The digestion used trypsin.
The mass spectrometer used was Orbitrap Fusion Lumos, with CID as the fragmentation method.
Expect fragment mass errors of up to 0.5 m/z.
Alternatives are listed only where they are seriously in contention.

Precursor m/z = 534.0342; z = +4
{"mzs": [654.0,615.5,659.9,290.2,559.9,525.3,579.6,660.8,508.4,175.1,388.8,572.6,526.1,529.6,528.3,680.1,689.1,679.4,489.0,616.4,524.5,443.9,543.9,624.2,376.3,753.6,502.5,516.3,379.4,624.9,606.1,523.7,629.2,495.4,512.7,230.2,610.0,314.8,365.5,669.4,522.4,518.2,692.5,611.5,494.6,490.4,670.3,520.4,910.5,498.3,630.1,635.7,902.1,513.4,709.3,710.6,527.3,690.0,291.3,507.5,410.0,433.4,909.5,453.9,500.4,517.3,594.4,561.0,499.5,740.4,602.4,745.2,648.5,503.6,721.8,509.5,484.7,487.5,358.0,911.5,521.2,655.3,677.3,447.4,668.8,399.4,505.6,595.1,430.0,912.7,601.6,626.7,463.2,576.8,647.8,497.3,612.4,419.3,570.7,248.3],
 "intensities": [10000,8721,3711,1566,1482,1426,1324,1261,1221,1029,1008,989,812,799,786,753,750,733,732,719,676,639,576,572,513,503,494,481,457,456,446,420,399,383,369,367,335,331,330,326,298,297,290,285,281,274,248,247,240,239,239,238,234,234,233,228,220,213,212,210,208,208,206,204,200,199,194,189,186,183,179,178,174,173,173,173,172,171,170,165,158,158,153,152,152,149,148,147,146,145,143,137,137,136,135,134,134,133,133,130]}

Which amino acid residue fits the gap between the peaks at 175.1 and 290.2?
Gap: 115.1 | Match: aspartate (D) | Residue mass: 115.0

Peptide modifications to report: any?
Yes, the peptide bears a TMT 6/10/11-plex tag on the N-terminus and a TMT 6/10/11-plex tag on K11.

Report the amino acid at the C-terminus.
Arginine [R].

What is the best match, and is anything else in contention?
[TMT6plex]-RLEEEEAAAEK[TMT6plex]EDR (prob. 99%)

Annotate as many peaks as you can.
654.0 = b13^3+, 290.2 = y2, 559.9 = y8^2+, 579.6 = b8^2+, 508.4 = b6^2+, 175.1 = y1, 388.8 = y4^2+, 572.6 = b11^3+

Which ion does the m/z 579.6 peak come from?
The peak at m/z 579.6 belongs to b8^2+, i.e. the first 8 residues (RLEEEEAA), charge 2+.